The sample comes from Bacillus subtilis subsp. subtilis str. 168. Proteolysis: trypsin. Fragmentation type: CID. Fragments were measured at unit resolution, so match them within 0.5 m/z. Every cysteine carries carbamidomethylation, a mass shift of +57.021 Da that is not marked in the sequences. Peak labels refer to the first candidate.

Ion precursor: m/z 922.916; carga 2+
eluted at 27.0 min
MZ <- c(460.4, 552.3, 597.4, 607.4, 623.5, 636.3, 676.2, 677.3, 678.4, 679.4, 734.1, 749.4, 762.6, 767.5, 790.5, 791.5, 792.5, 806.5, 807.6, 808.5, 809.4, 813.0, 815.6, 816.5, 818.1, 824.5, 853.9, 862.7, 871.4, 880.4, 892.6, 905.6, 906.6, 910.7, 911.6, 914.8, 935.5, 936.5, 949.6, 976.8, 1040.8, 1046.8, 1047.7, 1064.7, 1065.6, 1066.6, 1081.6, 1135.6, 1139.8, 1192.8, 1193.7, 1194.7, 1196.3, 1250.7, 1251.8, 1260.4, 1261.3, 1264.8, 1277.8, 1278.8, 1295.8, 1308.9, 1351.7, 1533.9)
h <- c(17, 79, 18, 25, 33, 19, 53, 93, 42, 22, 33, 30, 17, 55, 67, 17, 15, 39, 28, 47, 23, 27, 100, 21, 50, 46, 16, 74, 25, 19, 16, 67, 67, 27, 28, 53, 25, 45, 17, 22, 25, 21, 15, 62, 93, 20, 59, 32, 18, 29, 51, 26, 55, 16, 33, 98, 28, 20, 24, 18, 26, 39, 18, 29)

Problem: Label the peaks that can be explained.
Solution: 460.4 (y4); 607.4 (y5); 676.2 (y12(2+)); 806.5 (y7); 910.7 (b8); 935.5 (y8); 1064.7 (y9); 1192.8 (y10)

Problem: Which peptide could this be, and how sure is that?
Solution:
1) SEYDSAKEEQAFVEGR	0.99

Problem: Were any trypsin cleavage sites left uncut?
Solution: 1, after K7.

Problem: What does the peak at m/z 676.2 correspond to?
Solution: Assignment for m/z 676.2: y12(2+), i.e. the last 12 residues (SAKEEQAFVEGR), charge 2+.